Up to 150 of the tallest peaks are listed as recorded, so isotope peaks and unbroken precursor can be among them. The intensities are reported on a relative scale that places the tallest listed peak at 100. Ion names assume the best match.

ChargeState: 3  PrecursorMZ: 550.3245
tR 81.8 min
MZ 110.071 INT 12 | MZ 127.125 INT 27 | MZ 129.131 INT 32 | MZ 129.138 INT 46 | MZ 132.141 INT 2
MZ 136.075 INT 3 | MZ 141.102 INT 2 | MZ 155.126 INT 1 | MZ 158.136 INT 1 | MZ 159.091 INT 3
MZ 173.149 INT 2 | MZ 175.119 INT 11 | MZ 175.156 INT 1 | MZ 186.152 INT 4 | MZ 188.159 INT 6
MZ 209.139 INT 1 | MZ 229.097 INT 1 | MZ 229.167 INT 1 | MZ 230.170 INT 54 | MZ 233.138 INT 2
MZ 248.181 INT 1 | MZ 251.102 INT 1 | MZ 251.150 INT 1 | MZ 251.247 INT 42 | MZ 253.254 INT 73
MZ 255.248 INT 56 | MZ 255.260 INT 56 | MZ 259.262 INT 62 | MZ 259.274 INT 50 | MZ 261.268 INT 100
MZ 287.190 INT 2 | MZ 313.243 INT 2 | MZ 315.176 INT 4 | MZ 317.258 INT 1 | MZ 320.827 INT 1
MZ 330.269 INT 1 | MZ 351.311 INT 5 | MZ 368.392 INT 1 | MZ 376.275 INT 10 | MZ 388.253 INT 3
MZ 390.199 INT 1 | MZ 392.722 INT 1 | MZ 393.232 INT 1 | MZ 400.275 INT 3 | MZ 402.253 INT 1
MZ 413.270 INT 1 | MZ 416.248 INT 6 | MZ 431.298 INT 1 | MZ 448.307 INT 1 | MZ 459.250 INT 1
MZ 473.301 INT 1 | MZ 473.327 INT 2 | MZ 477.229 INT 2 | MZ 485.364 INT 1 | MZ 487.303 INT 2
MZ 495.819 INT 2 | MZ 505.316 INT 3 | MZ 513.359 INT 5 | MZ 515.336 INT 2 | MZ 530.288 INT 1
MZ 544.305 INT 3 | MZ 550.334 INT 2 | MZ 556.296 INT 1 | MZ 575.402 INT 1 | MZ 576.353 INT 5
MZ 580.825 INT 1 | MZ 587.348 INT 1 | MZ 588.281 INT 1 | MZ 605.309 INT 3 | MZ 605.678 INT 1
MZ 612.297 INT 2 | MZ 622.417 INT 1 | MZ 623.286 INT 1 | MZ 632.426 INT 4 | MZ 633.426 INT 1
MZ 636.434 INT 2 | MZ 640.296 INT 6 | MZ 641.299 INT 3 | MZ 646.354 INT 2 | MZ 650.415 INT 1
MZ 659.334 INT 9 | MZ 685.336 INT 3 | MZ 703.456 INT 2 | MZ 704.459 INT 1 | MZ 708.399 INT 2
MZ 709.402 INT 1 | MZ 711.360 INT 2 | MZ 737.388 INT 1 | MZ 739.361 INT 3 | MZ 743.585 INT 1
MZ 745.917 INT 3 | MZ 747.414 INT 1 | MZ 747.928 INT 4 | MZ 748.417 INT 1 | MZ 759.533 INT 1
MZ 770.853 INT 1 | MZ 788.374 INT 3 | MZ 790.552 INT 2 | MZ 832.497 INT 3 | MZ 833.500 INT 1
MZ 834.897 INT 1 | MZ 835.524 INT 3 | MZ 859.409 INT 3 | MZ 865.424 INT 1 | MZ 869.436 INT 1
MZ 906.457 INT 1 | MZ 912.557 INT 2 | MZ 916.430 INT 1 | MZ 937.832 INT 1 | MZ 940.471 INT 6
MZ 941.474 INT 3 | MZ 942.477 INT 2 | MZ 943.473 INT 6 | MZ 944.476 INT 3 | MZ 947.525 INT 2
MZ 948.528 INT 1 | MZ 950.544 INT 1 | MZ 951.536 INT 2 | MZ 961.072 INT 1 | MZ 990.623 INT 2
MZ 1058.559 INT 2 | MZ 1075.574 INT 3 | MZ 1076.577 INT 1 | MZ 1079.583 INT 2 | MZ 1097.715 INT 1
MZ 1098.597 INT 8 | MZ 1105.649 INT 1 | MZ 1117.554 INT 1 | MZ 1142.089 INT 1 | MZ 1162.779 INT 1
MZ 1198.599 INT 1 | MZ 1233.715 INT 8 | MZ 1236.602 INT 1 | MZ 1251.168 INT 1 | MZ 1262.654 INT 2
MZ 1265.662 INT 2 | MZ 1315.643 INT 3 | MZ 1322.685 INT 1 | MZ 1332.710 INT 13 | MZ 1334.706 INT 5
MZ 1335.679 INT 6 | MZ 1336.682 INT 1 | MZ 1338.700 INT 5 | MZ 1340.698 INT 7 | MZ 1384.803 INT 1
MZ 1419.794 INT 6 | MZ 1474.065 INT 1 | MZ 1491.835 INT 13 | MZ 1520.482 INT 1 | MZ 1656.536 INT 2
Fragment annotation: y1 +K(tmt) = 376.28, y3 +GK(tmt) = 790.55, y4^2+ +A = 431.30, y5 +E = 990.62, y5^2+ = 495.82, y6 +D = 1105.65, y7 +Q = 1233.72, b1 +(tmt)-W = 416.25, b2 +Q = 544.31, b3 +D = 659.33, b4 +E = 788.37, b5 +A = 859.41, b6 +G = 916.43, y5-NH3^2+ = 487.30, a1 = 388.25, imm W = 159.09, intact tag = 230.17, tag reporter = 127.13, tag reporter = 129.13, tag reporter = 129.14
First choice: (tmt)-WQDEAGK(tmt)K(tmt) [probable, 90%]
Mods: a TMT 6/10/11-plex tag on the N-terminus, a TMT 6/10/11-plex tag on K7 and a TMT 6/10/11-plex tag on K8 | Chemical formula: C66[13C]12H124N15[15N]3O20 | Calculated mass: 1647.9553 Da | Intensity explained: 23% | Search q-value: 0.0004 | Taxon: Mytilus galloprovincialis | Precursor neutral mass: 1647.952 Da

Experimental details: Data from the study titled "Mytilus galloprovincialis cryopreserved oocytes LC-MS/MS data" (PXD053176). Material from Mytilus galloprovincialis was analysed. enzyme=trypsin. Acquired on LTQ Orbitrap Elite.